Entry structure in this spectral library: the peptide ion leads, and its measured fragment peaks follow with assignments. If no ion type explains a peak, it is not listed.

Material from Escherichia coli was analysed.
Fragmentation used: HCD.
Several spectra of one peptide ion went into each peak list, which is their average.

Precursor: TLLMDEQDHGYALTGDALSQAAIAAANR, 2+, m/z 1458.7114
215.1392:19.4 [b2]
289.1621:19.2 [y2]
328.2231:21.9 [b3]
360.1992:33.2 [y3]
431.2356:43.9 [y4]
502.2733:88.2 [y5]
615.3575:31.9 [y6]
686.3960:34.0 [y7]
757.4315:32.9 [y8]
885.4897:18.2 [y9]
946.4188:21.4 [b8]
972.5230:51.6 [y10]
986.0069:17.9 [y20++]
1055.4814:23.7 [a9]
1083.4773:54.3 [b9]
1085.6165:21.4 [y11]
1099.0341:7.6 [y22-NH3++]
1140.4980:31.8 [b10]
1156.6443:100.0 [y12]
1163.0699:9.1 [y23-H2O++]
1172.0778:22.3 [y23++]
1229.5898:11.1 [y24++]
1271.6683:10.6 [y13]
1275.5688:15.5 [a11]
1295.1045:11.4 [y25++]
1303.5643:48.3 [b11]
1328.6925:56.1 [y14]
1351.6472:14.7 [y26++]
1374.5991:43.5 [b12]
1429.7412:69.9 [y15]
1449.7000:44.8 [precursor-H2O++]
1487.6831:35.9 [b13]
1542.8267:48.3 [y16]
1570.7229:15.3 [b14-H2O]
1588.7283:10.7 [b14]
1613.8624:57.4 [y17]
1760.7869:41.3 [b16]
1776.9265:27.9 [y18]
1833.9532:84.2 [y19]
1944.9133:16.9 [b18]
1971.0109:37.0 [y20]
2086.0247:14.2 [y21]
How sure: almost certain

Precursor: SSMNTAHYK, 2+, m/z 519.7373
104.0528:70.0 [imm M]
110.0713:53.5 [imm H]
129.1024:36.1 [y1-H2O]
130.0865:21.1 [y1-NH3]
136.0759:100.0 [imm Y]
147.0767:50.4 [a2]
147.1130:57.6 [y1]
157.0609:5.2 [b2-H2O]
175.0716:27.4 [b2]
198.0875:5.9 [int NT-H2O]
209.1041:12.4 [int AH]
216.0981:13.2 [int NT]
246.0908:7.6 [int MN]
273.1350:12.3 [int HY-CO]
288.1016:6.8 [b3-H2O]
301.1304:22.6 [int HY]
310.1494:13.6 [int TAH]
310.1780:22.9 [y2]
372.1664:7.1 [int AHY]
424.1938:22.5 [y7-NH3++]
447.2356:35.4 [y3]
619.3206:17.4 [y5]
716.3376:14.0 [y6-NH3]
733.3623:30.1 [y6]
864.4033:10.8 [y7]
How sure: almost certain

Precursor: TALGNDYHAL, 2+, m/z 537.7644
86.0969:100.0 [imm L/I]
110.0715:26.4 [imm H]
136.0757:8.4 [imm Y]
143.1178:14.8 [int LG-CO]
145.0970:78.8 [a2]
171.1126:11.3 [int LG]
173.0919:63.9 [b2]
185.1282:4.8 [y2-H2O]
209.1031:8.2 [int HA]
301.1281:8.2 [int YH]
340.1975:23.4 [y3]
372.1653:3.5 [int YHA]
451.7209:3.6 [y8++]
503.2592:9.4 [y4]
618.2862:3.8 [y5]
732.3267:6.4 [y6]
772.3243:4.6 [y7-NH3]
789.3498:33.2 [y7]
902.4346:16.7 [y8]
How sure: almost certain

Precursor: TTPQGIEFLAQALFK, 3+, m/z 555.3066
120.0811:100.0 [imm F]
129.1025:13.8 [y1-H2O]
130.0865:51.8 [y1-NH3]
143.1182:5.3 [int GI-CO]
147.1130:19.5 [y1]
171.1131:4.8 [int GI]
175.1077:37.6 [a2]
198.1239:6.6 [int PQ-CO]
203.1028:27.3 [b2]
226.1188:36.5 [int PQ]
271.1404:23.4 [int AQA]
276.1706:4.6 [y2-H2O]
283.1404:25.9 [int PQG]
294.1814:35.6 [y2]
339.2038:4.5 [y6++]
396.2244:20.5 [int PQGI]
407.2658:14.0 [y3]
467.2247:5.0 [b5-H2O]
478.3032:24.2 [y4]
485.2357:5.8 [b5]
525.2671:24.0 [int PQGIE]
580.3103:5.1 [b6-H2O]
589.3372:13.1 [y5-NH3]
598.3210:5.2 [b6]
606.3617:21.6 [y5]
672.3352:21.7 [int PQGIEF]
677.3988:87.4 [y6]
709.3526:7.5 [b7-H2O]
727.3638:9.4 [b7]
731.4082:4.4 [y13++]
790.4829:25.8 [y7]
856.4274:7.4 [b8-H2O]
874.4328:6.2 [b8]
937.5512:14.8 [y8]
1066.5944:8.8 [y9]
1236.6997:7.2 [y11]
How sure: almost certain